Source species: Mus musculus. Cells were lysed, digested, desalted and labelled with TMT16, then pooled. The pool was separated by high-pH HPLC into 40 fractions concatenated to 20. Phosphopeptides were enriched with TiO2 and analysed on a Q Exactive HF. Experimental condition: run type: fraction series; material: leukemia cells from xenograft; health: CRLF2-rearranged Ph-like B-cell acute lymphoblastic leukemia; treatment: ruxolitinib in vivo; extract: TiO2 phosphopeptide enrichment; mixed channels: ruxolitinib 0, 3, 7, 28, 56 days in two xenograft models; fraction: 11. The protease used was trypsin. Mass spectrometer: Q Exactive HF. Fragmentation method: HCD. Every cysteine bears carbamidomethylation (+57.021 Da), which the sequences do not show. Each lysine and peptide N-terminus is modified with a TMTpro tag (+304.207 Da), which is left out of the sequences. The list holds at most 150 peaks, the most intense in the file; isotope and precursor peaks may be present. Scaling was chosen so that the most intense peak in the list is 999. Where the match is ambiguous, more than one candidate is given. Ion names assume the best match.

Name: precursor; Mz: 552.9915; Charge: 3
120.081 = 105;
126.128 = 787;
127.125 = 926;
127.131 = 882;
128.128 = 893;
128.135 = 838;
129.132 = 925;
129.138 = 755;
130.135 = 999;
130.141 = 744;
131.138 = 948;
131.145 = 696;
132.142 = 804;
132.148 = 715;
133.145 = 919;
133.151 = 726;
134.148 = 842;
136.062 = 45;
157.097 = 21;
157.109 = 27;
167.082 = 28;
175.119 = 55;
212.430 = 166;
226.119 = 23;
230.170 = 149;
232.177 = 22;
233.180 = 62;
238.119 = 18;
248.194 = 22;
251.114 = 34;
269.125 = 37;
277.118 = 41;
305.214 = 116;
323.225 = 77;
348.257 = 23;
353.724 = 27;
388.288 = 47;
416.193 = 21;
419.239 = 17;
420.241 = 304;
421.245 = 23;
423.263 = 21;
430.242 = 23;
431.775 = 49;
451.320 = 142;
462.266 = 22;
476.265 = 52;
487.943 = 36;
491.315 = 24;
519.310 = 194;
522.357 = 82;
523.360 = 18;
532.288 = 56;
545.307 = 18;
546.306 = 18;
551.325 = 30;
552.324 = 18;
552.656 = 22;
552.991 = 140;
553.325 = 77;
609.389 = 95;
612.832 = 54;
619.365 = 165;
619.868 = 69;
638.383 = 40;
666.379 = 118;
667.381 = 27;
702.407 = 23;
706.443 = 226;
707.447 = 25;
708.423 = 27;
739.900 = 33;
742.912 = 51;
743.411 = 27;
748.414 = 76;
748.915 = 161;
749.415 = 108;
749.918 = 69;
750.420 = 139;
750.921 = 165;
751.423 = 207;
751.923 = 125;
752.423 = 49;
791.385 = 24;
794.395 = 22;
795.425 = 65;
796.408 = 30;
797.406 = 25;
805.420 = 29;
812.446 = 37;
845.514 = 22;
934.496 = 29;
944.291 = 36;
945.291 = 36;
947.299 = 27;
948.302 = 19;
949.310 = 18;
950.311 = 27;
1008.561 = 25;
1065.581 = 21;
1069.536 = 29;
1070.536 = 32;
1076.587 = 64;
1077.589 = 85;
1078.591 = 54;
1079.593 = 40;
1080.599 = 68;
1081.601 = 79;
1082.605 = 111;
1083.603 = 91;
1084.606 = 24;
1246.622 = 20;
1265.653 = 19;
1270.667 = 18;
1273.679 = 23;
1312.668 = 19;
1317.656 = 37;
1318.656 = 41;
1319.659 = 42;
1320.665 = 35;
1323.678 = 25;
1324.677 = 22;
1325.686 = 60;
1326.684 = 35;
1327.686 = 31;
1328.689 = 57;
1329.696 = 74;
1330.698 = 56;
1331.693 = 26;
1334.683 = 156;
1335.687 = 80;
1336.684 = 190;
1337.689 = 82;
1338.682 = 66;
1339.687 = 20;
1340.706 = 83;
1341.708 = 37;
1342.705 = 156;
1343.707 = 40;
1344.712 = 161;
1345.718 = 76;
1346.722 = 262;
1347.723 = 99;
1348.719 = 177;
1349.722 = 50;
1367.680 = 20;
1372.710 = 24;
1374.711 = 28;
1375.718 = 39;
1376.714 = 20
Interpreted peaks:
- y1 +K, 451.320
- y2 +A, 522.357
- y3 +S, 609.389
- y4 +P, 706.443
- y4 2+, 353.724
- y5 2+ +R, 431.775
- y8 2+ +VFE, 619.365
- b1 +D, 420.241
- b2 +V, 519.310
- b3 +F, 666.379
- b4 +E, 795.425
- b5 2+ +R, 476.265
- y5-NH3, 845.514
- y5-NH3 2+, 423.263
- b5-NH3, 934.496
- a2, 491.315
- a3, 638.383
- precursor 3+, 552.991
- internal-VFER, 532.288
- immonium F, 120.081
- tag ion, 305.214
- reporter ion, 126.128
- reporter ion, 127.125
- reporter ion, 127.131
- reporter ion, 128.128
- reporter ion, 128.135
- reporter ion, 129.132
- reporter ion, 129.138
- reporter ion, 130.135
- reporter ion, 130.141
- reporter ion, 131.138
- reporter ion, 131.145
- reporter ion, 132.142
- reporter ion, 132.148
- reporter ion, 133.145
- reporter ion, 133.151
- reporter ion, 134.148
- b1 isotope, 421.245
- y2 isotope, 523.360
- precursor 3+ isotope, 553.325
- y8 2+ isotope, 619.868
- b3 isotope, 667.381
- y4 isotope, 707.447
Leading candidate: DVFERPSAK, probability 0.99
PTMs: only the fixed ones
Precursor mass error: +2.1 ppm
Explained intensity: 72%
Cleavages seen: 8 of 8
Source protein: Microfibrillar-associated protein 1A (Mfap1a, C0HKD8)
Protein positions: 426-434
Precursor neutral mass: 1655.953 Da